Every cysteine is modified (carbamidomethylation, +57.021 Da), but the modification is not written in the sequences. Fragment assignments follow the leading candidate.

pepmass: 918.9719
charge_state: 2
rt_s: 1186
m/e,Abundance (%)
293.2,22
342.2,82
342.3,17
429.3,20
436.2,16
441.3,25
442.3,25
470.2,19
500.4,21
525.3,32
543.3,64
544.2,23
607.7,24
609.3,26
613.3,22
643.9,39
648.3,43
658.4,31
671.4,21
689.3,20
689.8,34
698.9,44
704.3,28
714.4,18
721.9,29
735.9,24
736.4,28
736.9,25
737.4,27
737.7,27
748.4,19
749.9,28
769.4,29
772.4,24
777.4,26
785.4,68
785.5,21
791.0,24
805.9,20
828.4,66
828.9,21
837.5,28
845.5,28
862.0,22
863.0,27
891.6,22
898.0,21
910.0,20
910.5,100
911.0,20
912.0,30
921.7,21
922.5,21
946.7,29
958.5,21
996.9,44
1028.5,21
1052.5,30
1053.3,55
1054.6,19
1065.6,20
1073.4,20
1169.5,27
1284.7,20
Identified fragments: 1052.5: y9; 648.3: y11^2+; 698.9: y12^2+; 748.4: y13^2+; 342.2: b3; 441.3: b4; 785.4: b7; 1284.7: b11; 828.4: b15^2+; 293.2: y2-NH3; 910.5: precursor-H2O^2+
Rank 1: DILVTKDNQTRSVGQY - very high, 99%
Modified residues: none | Chemical formula: C78H129N23O28 | Calculated mass: 1835.9377 Da | Error: -4.6 ppm | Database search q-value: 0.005 | Precursor neutral mass: 1835.929 Da | Residues whose order the peaks leave open: D1-L3, K6-D7, N8-R11, S12-Q15

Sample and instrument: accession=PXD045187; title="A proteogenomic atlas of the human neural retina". Sample: Homo sapiens. Sample conditions: material: neural retina; clinical group: healthy (no visual impairment). Cleavage enzyme: chymotrypsin. Data were collected on timsTOF Pro 2. Fragments were measured at unit resolution, so match them within 0.5 m/z.